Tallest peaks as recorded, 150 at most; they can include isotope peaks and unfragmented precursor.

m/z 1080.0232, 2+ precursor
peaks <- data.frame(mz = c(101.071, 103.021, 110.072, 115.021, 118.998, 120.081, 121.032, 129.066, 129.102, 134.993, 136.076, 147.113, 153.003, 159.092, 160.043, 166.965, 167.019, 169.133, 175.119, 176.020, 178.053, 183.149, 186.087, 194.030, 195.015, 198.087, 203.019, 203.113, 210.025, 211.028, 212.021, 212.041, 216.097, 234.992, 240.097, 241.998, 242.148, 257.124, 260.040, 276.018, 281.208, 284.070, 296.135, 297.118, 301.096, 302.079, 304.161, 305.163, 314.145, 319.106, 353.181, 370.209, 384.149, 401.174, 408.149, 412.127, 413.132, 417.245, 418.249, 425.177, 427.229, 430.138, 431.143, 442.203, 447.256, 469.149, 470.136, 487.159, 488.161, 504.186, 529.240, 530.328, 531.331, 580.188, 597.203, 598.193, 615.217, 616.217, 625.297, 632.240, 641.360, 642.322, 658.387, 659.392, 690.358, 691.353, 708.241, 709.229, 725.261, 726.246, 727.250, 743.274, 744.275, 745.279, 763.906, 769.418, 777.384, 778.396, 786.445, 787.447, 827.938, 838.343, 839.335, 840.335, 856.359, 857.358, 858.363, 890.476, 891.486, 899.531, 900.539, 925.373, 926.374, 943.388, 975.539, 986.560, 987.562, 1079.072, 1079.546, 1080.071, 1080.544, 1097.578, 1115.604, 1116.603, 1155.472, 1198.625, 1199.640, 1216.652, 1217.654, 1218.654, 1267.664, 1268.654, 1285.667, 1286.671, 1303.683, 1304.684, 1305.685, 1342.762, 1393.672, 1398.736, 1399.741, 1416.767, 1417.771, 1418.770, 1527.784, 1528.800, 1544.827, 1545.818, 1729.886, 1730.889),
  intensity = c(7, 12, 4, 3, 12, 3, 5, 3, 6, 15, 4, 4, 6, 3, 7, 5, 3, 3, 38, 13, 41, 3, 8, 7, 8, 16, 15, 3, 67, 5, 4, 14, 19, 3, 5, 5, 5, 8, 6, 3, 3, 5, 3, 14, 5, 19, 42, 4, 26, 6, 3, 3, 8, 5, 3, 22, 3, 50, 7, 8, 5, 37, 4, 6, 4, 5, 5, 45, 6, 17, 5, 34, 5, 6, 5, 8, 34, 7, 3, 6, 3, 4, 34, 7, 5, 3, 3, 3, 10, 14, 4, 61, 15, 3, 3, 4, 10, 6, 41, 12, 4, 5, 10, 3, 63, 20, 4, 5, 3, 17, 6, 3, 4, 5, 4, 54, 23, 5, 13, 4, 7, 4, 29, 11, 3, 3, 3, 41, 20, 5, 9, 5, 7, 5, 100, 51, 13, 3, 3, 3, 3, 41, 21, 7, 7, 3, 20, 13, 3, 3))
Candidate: C[+39.9949]ASQGQQLSTESLQQLLER (prob. 0.70)
Precursor neutral mass: 2158.032 Da
Assignments:
101.07: immonium Q
175.12: y1
186.09: int. QG
198.09: int. SQ-H2O
216.10: int. SQ
242.15: int. QL
257.12: int. QQ
284.07: b3-H2O
302.08: b3
304.16: y2
305.16: y2 M+1
314.15: int. QGQ
370.21: int. QQL
401.17: int. SQGQ
412.13: b4-H2O
413.13: b4-H2O M+1
417.25: y3
418.25: y3 M+1
427.23: int. GQQL
430.14: b4
431.14: b4 M+1
442.20: int. QGQQ
469.15: b5-H2O
470.14: b5-NH3
487.16: b5
488.16: b5 M+1
530.33: y4
531.33: y4 M+1
597.20: b6-H2O
598.19: b6-NH3
615.22: b6
616.22: b6 M+1
641.36: y5-NH3
658.39: y5
659.39: y5 M+1
725.26: b7-H2O
726.25: b7-NH3
727.25: b7-NH3 M+1
743.27: b7
744.28: b7 M+1
745.28: b7 M+2
763.91: y13-H2O++
769.42: y6-NH3
786.45: y6
787.45: y6 M+1
827.94: y14-H2O++
838.34: b8-H2O
839.34: b8-NH3
840.34: b8-NH3 M+1
856.36: b8
857.36: b8 M+1
858.36: b8 M+2
899.53: y7
900.54: y7 M+1
925.37: b9-H2O
926.37: b9-NH3
943.39: b9
986.56: y8
987.56: y8 M+1
1115.60: y9
1116.60: y9 M+1
1155.47: b11-H2O
1216.65: y10
1217.65: y10 M+1
1218.65: y10 M+2
1285.67: y11-H2O
1286.67: y11-H2O M+1
1303.68: y11
1304.68: y11 M+1
1305.69: y11 M+2
1416.77: y12
1417.77: y12 M+1
1418.77: y12 M+2
1527.78: y13-NH3
1528.80: y13-NH3 M+1
1544.83: y13
1545.82: y13 M+1

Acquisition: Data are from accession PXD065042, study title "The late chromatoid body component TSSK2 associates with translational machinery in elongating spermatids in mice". organism=Mus musculus. Proteins were proteolysed with trypsin. For these measurements the instrument was Q Exactive HF and fragmentation was done by HCD.